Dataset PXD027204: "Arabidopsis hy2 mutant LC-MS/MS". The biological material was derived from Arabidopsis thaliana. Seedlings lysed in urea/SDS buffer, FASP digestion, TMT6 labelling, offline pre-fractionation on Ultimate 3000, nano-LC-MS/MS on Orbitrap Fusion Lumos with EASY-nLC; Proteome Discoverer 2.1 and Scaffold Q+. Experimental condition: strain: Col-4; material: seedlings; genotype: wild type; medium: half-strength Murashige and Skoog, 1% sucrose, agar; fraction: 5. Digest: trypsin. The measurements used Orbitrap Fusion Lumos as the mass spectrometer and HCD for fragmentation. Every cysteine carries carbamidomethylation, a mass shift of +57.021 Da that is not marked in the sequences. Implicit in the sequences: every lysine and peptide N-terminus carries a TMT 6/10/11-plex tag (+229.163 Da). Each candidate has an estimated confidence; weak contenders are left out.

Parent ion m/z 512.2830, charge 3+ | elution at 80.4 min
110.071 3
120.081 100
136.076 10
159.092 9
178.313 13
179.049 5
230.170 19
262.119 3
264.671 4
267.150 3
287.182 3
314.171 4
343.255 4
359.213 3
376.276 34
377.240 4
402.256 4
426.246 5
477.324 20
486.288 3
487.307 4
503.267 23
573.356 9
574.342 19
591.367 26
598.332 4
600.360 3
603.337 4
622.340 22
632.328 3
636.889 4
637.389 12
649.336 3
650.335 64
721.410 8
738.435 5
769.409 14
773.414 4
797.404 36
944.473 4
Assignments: 120.081 = imm. F, 230.170 = intact tag, 262.119 = FN internal, 287.182 = y3-H2O++, 359.213 = b1, 376.276 = y1, 477.324 = y2, 503.267 = b3, 573.356 = y3-H2O, 574.342 = y3-NH3, 591.367 = y3, 622.340 = a4, 632.328 = b4-H2O, 650.335 = b4, 721.410 = y4-NH3, 738.435 = y4, 769.409 = a5, 797.404 = b5, 944.473 = b6
ID: ESGFFFNTK - high
Formula: C67[13C]8H109N13[15N]2O19
Precursor mass error: +2.5 ppm
Bonds covered: 7 of 8
Precursor neutral mass: 1533.827 Da
Residues whose order the peaks leave open: S2-G3